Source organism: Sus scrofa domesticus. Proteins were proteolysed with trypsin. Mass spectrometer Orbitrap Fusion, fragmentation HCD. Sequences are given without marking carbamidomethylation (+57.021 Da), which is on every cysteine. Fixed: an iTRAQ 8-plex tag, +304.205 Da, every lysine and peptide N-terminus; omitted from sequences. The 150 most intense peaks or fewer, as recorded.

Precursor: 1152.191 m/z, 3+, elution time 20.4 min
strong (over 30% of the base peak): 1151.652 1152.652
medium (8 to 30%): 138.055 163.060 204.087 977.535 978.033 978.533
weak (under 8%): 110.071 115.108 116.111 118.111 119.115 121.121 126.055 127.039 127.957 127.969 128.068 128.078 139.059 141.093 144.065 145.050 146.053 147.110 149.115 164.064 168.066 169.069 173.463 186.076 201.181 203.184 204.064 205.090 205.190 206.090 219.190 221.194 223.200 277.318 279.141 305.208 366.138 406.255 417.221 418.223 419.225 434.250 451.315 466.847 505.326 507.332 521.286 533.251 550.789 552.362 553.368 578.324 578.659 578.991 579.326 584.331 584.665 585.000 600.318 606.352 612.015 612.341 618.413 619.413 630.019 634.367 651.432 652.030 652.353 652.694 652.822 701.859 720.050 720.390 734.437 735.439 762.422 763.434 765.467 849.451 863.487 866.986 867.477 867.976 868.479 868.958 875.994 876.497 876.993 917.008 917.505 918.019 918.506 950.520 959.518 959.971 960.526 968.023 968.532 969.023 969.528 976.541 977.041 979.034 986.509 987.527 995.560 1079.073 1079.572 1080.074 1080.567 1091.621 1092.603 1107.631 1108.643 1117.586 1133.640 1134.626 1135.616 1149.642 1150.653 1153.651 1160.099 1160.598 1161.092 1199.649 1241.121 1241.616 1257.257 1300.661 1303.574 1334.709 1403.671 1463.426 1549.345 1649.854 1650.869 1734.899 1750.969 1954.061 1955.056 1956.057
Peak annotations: y1 +K (451.315) | y2 +T (552.362) | y3 +V (651.432) | y4 +N (765.467) | b1 +E (434.250) | b2 +S (521.286) | b3 +L (634.367) | b4 +Q (762.422) | b5 +S (849.451) | b6 +H (986.509) | b7++ +N (550.789) | b8 +V (1199.649) | b8++ (600.318) | b9 +T (1300.661) | a1 (406.255) | HexNAc fragment (138.055) | HexNAc fragment (144.065) | HexNAc-2H2O (168.066) | HexNAc-H2O (186.076) | HexNAc (204.087) | HexHexNAc (366.138) | Y0+++ (584.331) | Y1+++ (652.030) | Y0++ (875.994) | Y1++ (977.535) | Y2++ (1079.073) | Y3++ (1160.099) | Y4++ (1241.121) | Y0 (1750.969) | Y1 (1954.061) | immonium H (110.071) | whole tag (305.208) | reporter (115.108) | reporter (116.111) | reporter (118.111) | reporter (119.115) | reporter (121.121) | HexNAc fragment iso1 (139.059) | HexNAc-2H2O iso1 (169.069) | HexNAc iso1 (205.090) | y2 iso1 (553.368) | Y0+++ iso1 (584.665) | Y0+++ iso2 (585.000) | Y0++ iso1 (876.497) | Y0++ iso2 (876.993) | Y1++ iso1 (978.033) | Y1++ iso2 (978.533) | Y1++ iso3 (979.034) | Y2++ iso1 (1079.572) | Y2++ iso2 (1080.074) | Y2++ iso3 (1080.567) | Y3++ iso1 (1160.598) | Y3++ iso2 (1161.092) | Y4++ iso1 (1241.616) | Y1 iso1 (1955.056) | Y1 iso2 (1956.057)
Best candidate: ESLQSHN[Glycan:HexNAc2Hex8]VTK isolated at M+1 (0.90)
Calculated mass: 3452.5648 Da | Intensity explained: 39% | Protein: Triadin (TRDN, A0A4X1TLS9) | Species: Sus scrofa | Measured neutral mass: 3453.551 Da (M+1 peak) | Residues whose order the peaks leave open: none